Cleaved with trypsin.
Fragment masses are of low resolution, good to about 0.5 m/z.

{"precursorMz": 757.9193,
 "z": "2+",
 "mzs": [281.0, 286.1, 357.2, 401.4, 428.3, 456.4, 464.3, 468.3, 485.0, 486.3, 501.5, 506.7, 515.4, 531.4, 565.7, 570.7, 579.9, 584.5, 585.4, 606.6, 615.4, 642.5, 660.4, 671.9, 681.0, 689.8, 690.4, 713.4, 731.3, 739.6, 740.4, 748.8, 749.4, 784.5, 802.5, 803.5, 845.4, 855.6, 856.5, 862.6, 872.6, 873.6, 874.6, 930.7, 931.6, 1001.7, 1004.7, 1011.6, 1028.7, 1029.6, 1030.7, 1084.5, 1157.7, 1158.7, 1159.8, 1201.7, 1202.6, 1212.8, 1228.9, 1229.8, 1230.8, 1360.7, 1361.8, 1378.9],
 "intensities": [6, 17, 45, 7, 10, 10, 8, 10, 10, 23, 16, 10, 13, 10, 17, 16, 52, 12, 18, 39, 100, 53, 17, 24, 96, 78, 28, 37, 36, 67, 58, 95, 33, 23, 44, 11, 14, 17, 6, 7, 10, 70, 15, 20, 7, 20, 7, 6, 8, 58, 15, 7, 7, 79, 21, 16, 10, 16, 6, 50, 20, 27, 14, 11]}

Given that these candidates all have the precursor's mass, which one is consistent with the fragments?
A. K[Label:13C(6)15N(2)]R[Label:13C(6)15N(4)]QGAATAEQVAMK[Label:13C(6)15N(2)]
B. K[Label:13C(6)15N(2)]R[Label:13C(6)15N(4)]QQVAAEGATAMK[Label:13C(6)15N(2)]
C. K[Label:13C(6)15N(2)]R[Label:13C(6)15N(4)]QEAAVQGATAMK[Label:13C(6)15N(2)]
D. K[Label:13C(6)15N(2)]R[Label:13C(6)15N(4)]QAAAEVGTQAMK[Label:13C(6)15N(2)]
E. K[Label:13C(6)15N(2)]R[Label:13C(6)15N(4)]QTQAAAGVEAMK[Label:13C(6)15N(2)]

E

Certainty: 0.99
Peak annotations: 615.4 [b12²⁺] | 681.0 [b13²⁺ or y13-H2O²⁺] | 748.8 [parent-H2O²⁺] | 1158.7 [b11] | 689.8 [y13²⁺] | 873.6 [b8] | 1029.6 [b10] | 642.5 [y6 or b5-H2O] | 579.9 [b11²⁺] | 1229.8 [b12] | 357.2 [y3] | 802.5 [b7] | 713.4 [y7] | 1360.7 [b13] | 486.3 [y4] | 784.5 [y8] | 1159.8 [b11 13C] | 930.7 [b9] | 1230.8 [b12 13C] | 585.4 [y5] | 660.4 [b5] | 855.6 [y9 or b8-H2O] | 286.1 [y2] | 1030.7 [b10 13C] | 874.6 [b8 13C] | 1361.8 [b13 13C] | 515.4 [b4-NH3] | 1378.9 [y13] | 803.5 [b7 13C] | 428.3 [y9²⁺ or b8-H2O²⁺] | 468.3 [y4-H2O] | 931.6 [b9 13C] | 1084.5 [y11] | 1011.6 [b10-H2O]